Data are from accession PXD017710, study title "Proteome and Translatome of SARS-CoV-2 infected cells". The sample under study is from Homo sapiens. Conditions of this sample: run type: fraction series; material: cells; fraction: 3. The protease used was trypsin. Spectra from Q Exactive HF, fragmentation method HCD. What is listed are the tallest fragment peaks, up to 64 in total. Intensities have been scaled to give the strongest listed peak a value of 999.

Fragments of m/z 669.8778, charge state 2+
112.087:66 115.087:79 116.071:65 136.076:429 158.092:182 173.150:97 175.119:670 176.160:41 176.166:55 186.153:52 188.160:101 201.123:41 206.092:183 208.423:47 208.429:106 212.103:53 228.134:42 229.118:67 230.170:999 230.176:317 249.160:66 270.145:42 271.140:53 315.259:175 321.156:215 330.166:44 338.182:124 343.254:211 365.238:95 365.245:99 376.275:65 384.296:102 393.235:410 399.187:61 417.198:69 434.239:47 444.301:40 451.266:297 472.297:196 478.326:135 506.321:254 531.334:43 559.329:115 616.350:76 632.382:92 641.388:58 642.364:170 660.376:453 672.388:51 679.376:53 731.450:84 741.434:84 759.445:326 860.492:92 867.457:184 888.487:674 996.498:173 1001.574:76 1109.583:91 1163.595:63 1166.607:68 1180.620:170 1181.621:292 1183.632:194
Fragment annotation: 175.12: y1; 338.18: y2; 451.27: y3; 679.38: y5; 867.46: y7; 996.50: y8; 343.25: b1; 472.30: b2; 559.33: b3; 660.38: b4; 759.45: b5; 888.49: b6; 1001.57: b7; 158.09: y1-17; 321.16: y2-17; 642.36: b4-18; 741.43: b5-18; 315.26: a1; 444.30: a2; 531.33: a3; 632.38: a4; 731.45: a5; 860.49: a6; 201.12: int TV; 229.12: int VE; 330.17: int TVE; 417.20: int ESTV; 112.09: immonium R-17; 136.08: immonium Y; 230.17: whole tag
Top candidate: [+229.1629]-LESTVEIYR (almost certain)
PTMs: a TMT 6/10/11-plex tag on the N-terminus; Calculated mass: 1337.7394 Da; Intensity explained: 63%; Cleavages seen: 8 of 8; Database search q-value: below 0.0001; From protein: Protein Hook homolog 1 (HOOK1, Q9UJC3); Residues: 319-327; Species: Homo sapiens